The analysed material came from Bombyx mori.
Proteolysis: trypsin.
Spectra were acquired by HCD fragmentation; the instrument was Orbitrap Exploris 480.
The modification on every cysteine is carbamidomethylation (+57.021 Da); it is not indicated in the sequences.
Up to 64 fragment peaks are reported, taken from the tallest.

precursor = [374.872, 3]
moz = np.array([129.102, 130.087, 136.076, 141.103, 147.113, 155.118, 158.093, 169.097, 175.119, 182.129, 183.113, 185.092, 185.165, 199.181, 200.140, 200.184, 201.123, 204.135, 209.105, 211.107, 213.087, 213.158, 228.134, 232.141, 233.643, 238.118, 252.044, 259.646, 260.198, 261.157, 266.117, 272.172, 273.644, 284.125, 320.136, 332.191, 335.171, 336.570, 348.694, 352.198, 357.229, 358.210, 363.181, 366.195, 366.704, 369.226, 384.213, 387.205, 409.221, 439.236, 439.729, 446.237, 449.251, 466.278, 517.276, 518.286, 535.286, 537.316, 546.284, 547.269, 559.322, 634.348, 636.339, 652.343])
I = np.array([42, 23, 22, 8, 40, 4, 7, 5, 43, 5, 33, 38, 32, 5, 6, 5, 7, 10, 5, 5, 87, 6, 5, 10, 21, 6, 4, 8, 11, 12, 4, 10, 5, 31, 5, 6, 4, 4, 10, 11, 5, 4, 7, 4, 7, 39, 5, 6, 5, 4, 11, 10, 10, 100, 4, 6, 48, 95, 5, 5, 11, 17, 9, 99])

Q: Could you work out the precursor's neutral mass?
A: Neutral mass = 3 × (m/z − 1.00728) = 1121.594 Da.

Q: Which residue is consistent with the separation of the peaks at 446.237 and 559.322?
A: The spacing comes out at 113.085. That corresponds to leucine or isoleucine (L/I), residue mass 113.084.

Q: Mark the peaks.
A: y1-H2O (129.10); y1-NH3 (130.09); y1 (147.11); a2 (200.14); y2 (204.14); b2-NH3 (211.11); b2 (228.13); y3 (261.16); b5-H2O++ (273.64); y4 (332.19); y7++ (348.69); y8++ (384.21); b7-H2O++ (387.21); b4-H2O (409.22); y9-NH3++ (439.73); y5 (446.24); b5-H2O (546.28); b5-NH3 (547.27); y6 (559.32)

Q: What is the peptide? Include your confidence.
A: QVQAHLNAGGK [99%]

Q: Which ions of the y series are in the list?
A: y1, y2, y3, y4, y5, y6, y7 and y8.